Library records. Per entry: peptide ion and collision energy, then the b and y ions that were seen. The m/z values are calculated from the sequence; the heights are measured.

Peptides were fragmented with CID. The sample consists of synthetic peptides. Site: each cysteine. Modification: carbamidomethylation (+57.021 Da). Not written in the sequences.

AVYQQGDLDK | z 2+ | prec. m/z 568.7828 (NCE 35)
171.113=0.030 "b_2"
262.140=0.030 "y_2"
334.176=0.050 "b_3"
375.224=0.050 "y_3"
402.198=0.010 "y_7^2+"
462.235=0.040 "b_4"
483.730=1.000 "y_8^2+"
490.251=0.030 "y_4"
533.264=0.040 "y_9^2+"
547.272=0.180 "y_5"
590.293=0.060 "b_5"
647.315=0.010 "b_6"
675.331=0.180 "y_6"
762.342=0.030 "b_7"
803.389=0.130 "y_7"
875.426=0.030 "b_8"
966.453=0.320 "y_8"
990.453=0.050 "b_9"

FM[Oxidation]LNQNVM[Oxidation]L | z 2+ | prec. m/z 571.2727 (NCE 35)
279.137=0.706 "y_2"
295.111=0.059 "b_2"
378.206=0.206 "y_3"
408.195=0.206 "b_3"
492.249=0.500 "y_4"
522.238=0.176 "b_4"
620.307=0.088 "y_5"
650.297=0.412 "b_5"
734.350=0.206 "y_6"
764.340=0.235 "b_6"
847.434=0.147 "y_7"
863.408=1.000 "b_7"
1010.443=0.176 "b_8"

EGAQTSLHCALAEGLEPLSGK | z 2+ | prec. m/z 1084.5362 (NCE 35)
386.167=0.011 "b_4"
404.250=0.022 "y_4"
501.303=1.000 "y_5"
557.311=0.022 "y_11^2+"
574.247=0.022 "b_6"
584.774=0.022 "b_11^2+"
630.346=0.198 "y_6"
687.331=0.033 "b_7"
713.325=0.044 "b_14^2+"
741.375=0.077 "y_14^2+"
743.430=0.044 "y_7"
769.867=0.033 "b_15^2+"
797.917=0.033 "y_15^2+"
800.451=0.659 "y_8"
824.390=0.231 "b_8"
834.388=0.033 "b_16^2+"
841.433=0.088 "y_16^2+"
882.915=0.044 "b_17^2+"
891.956=0.176 "y_17^2+"
929.494=0.406 "y_9"
939.457=0.055 "b_18^2+"
955.986=0.132 "y_18^2+"
982.973=0.165 "b_19^2+"
984.420=0.286 "b_9"
991.504=0.099 "y_19^2+"
1000.531=0.604 "y_10"
1011.483=0.110 "b_20^2+"
1020.015=0.439 "y_20^2+"
1055.458=0.242 "b_10"
1113.615=0.275 "y_11"
1168.542=0.385 "b_11"
1184.652=0.352 "y_12"
1239.579=0.308 "b_12"
1344.683=0.604 "y_13"
1368.621=0.428 "b_13"
1425.643=0.077 "b_14"
1481.742=0.725 "y_14"
1538.727=0.297 "b_15"
1594.826=0.154 "y_15"
1667.769=0.879 "b_16"
1681.858=0.132 "y_16"
1764.822=0.011 "b_17"
1782.906=0.066 "y_17"
1877.906=0.099 "b_18"
1964.938=0.011 "b_19"

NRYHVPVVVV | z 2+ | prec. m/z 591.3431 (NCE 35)
217.155=0.020 "y_2"
316.223=0.020 "y_3"
335.675=0.010 "b_5^2+"
384.201=0.020 "b_6^2+"
434.215=0.160 "b_3"
483.269=0.880 "b_8^2+"
512.344=0.220 "y_5"
532.804=1.000 "b_9^2+"
534.322=0.010 "y_9^2+"
571.274=0.040 "b_4"
611.413=0.020 "y_6"
670.342=0.410 "b_5"
866.463=0.060 "b_7"
965.532=0.080 "b_8"

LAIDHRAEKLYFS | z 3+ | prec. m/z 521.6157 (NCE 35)
185.128=0.122 "b_2"
253.118=0.061 "y_2"
298.213=0.012 "b_3"
353.703=0.037 "b_6^2+"
393.705=0.012 "y_6^2+"
413.239=0.134 "b_4"
416.182=0.098 "y_3"
429.224=0.024 "y_7^2+"
507.274=0.256 "y_8^2+"
550.298=0.024 "b_5"
574.333=0.061 "b_10^2+"
575.804=0.829 "y_9^2+"
633.317=0.512 "y_10^2+"
655.864=0.171 "b_11^2+"
657.361=0.085 "y_5"
689.859=1.000 "y_11^2+"
706.399=0.012 "b_6"
725.378=0.756 "y_12^2+"
729.399=0.354 "b_12^2+"
786.403=0.012 "y_6"
857.440=0.024 "y_7"

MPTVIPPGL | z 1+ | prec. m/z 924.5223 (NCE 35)
286.176=0.060 "y_3"
383.229=1.000 "y_4"
429.217=0.030 "b_4"
496.313=0.060 "y_5"
542.301=0.170 "b_5"
639.353=0.050 "b_6"
696.429=0.010 "y_7"
793.482=0.060 "y_8"

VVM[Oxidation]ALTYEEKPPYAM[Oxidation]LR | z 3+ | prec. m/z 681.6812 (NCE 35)
199.144=0.010 "b_2"
288.203=0.010 "y_2"
346.180=0.090 "b_3"
383.699=0.020 "y_6^2+"
417.217=0.050 "b_4"
432.226=0.290 "y_7^2+"
435.238=0.010 "y_3"
496.273=0.050 "y_8^2+"
506.276=0.010 "y_4"
530.301=0.130 "b_5"
560.795=0.070 "y_9^2+"
590.800=0.040 "b_10^2+"
625.316=0.100 "y_10^2+"
631.348=0.060 "b_6"
639.326=0.060 "b_11^2+"
669.339=0.120 "y_5"
706.848=0.240 "y_11^2+"
757.371=0.540 "y_12^2+"
766.392=0.070 "y_6"
794.412=0.020 "b_7"
804.903=0.030 "b_14^2+"
813.913=0.230 "y_13^2+"
849.432=0.450 "y_14^2+"
863.444=0.130 "y_7"
923.454=1.000 "b_8"
934.962=0.020 "b_16^2+"
972.484=0.060 "y_16^2+"
1052.497=0.070 "b_9"
1180.592=0.050 "b_10"

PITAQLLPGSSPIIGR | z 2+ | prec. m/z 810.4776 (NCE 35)
312.192=0.010 "b_3"
383.229=0.010 "b_4"
511.287=0.050 "b_5"
555.361=0.040 "y_5"
624.372=0.150 "b_6"
642.393=0.030 "y_6"
729.425=0.010 "y_7"
737.456=0.390 "b_7"
786.447=0.030 "y_8"
883.500=1.000 "y_9"
978.562=0.020 "b_10"
996.584=0.220 "y_10"
1065.594=0.020 "b_11"
1109.668=0.080 "y_11"
1237.726=0.040 "y_12"
1308.763=0.010 "y_13"
1388.815=0.030 "b_14"
1409.811=0.020 "y_14"

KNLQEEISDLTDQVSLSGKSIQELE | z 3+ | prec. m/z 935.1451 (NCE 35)
371.690=0.014 "b_6^2+"
390.187=0.028 "y_3"
518.246=0.070 "y_4"
585.804=0.028 "b_10^2+"
613.330=0.014 "b_5"
631.330=0.014 "y_5"
636.328=0.028 "b_11^2+"
693.841=0.028 "b_12^2+"
718.362=0.028 "y_6"
742.373=0.028 "b_6"
757.870=0.070 "b_13^2+"
807.404=0.240 "b_14^2+"
817.418=0.014 "y_15^2+"
846.457=0.042 "y_7"
850.921=0.113 "b_15^2+"
855.457=0.056 "b_7"
873.960=0.028 "y_16^2+"
903.478=0.155 "y_8"
907.463=0.225 "b_16^2+"
942.489=0.070 "b_8"
950.979=0.211 "b_17^2+"
979.489=0.056 "b_18^2+"
990.510=0.141 "y_9"
1043.537=0.268 "b_19^2+"
1057.516=0.028 "b_9"
1087.053=0.155 "b_20^2+"
1103.594=0.042 "y_10"
1143.595=0.704 "b_21^2+"
1170.600=0.028 "b_10"
1190.626=0.099 "y_11"
1207.624=0.451 "b_22^2+"
1272.145=1.000 "b_23^2+"
1281.145=0.014 "y_23^2+"
1328.687=0.099 "b_24^2+"
1338.167=0.014 "y_24^2+"
1386.675=0.014 "b_12"